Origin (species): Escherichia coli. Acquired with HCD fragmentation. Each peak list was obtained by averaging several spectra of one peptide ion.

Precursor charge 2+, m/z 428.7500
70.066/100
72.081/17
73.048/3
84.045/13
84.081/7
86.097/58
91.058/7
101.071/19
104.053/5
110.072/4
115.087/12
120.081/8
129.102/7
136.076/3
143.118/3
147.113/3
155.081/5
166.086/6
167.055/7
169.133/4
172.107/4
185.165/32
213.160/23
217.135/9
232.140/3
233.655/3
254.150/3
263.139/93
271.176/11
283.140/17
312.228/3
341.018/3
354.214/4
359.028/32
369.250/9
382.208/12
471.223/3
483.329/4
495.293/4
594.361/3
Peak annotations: {"y1 +F": 166.086, "y2 +P": 263.139, "b2 +IV": 213.160, "b3 +V": 312.228, "b4 +G": 369.250, "b6 +PQ": 594.361, "y4-NH3": 471.223, "a2": 185.165, "internal GP": 155.081, "internal VGP": 254.150, "internal GPQ": 283.140, "internal VGPQ": 382.208, "imm(P)": 70.066, "imm(V)": 72.081, "imm(Q-NH3)": 84.045, "imm(L/I)": 86.097, "imm(Q)": 101.071, "imm(F)": 120.081}
Likeliest peptide: IVVGPQPF [99%]
Chemical formula: C42H65N9O10
Calculated monoisotopic mass: 855.4854 Da
Explained intensity: 75%
Backbone bonds with an ion: 5 of 7
From protein: Molybdopterin synthase catalytic subunit (moaE, P30749)
Protein positions: 6-13
Organism: Escherichia coli